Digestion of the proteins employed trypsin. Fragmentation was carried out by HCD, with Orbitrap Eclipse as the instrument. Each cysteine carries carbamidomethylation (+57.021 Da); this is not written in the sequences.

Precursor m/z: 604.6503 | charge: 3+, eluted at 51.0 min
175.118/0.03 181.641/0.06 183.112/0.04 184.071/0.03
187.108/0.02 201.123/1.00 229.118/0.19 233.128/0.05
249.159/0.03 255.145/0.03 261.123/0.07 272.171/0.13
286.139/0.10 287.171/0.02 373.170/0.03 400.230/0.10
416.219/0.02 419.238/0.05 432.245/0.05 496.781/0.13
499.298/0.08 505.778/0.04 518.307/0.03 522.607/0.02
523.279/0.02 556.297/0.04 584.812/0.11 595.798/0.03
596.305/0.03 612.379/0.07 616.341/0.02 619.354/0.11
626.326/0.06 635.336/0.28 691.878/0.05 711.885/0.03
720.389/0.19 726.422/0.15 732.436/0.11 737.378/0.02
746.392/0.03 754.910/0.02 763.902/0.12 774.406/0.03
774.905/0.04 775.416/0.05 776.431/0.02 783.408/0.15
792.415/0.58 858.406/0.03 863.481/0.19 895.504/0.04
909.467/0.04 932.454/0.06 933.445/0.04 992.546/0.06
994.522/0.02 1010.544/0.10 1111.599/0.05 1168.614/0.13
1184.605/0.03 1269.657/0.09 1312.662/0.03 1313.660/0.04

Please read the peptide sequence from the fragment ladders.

The precursor at m/z 604.6503, charge 3+, has a neutral mass of 1810.929 Da.

y series, C-terminal end first, starting from the mass of water plus a proton (19.018):
y1 175.118: +156.100 = R
y2 272.171: +97.053 = P
y3 400.230: +128.059 = Q
y4 499.298: +99.068 = V
y5 612.379: +113.081 = L/I
y6 726.422: +114.043 = N
y7 863.481: +137.059 = H
y8 1010.544: +147.063 = F
y9 1111.599: +101.055 = T
y10 1168.614: +57.015 = G
y11 1269.657: +101.043 = T
MH+ - last y ion: 542.28 = a gap that this step does not resolve

Starting from a proton (1.007), the b series reads from the N-terminus:
b2 229.118: +228.111 = a gap consistent with D + L/I, or E + V, or M + P
b3 286.139: +57.021 = G
b4 373.170: +87.031 = S

From b 373.170, y 1269.657 and the neutral mass: 170.12 = a gap consistent with A + V, or G + L/I

Combined: (228.111 Da)GS(170.12 Da)TGTFHNLVQPR. These steps give only the mass of each gap. Read L as L or I.

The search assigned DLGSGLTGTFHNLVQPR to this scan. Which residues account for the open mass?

DL accounts for the 228.111 gap (calc. 228.111).
GL accounts for the 170.12 gap (calc. 170.106).
Total: 1810.933 Da calculated, 1810.929 Da from the precursor.

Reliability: secure, 99%
Fragment matches:
175.118,y_1
201.123,a_2
229.118,b_2
255.145,y_2-NH3
272.171,y_2
286.139,b_3
373.170,b_4
400.230,y_3
432.245,y_7++
499.298,y_4
505.778,y_8++
556.297,y_9++
584.812,y_10++
612.379,y_5
635.336,y_11++
691.878,y_12++
720.389,y_13++
726.422,y_6
763.902,y_14++
783.408,y_15-H2O++
792.415,y_15++
863.481,y_7
1010.544,y_8
1111.599,y_9
1168.614,y_10
1269.657,y_11
Further peaks fit a co-eluting peptide: DTPYITVPFR/2 at m/z 604.82, with y_3 419.238, y_4 518.307, y_5 619.354, y_6 732.436, y_7 895.504, y_8 992.546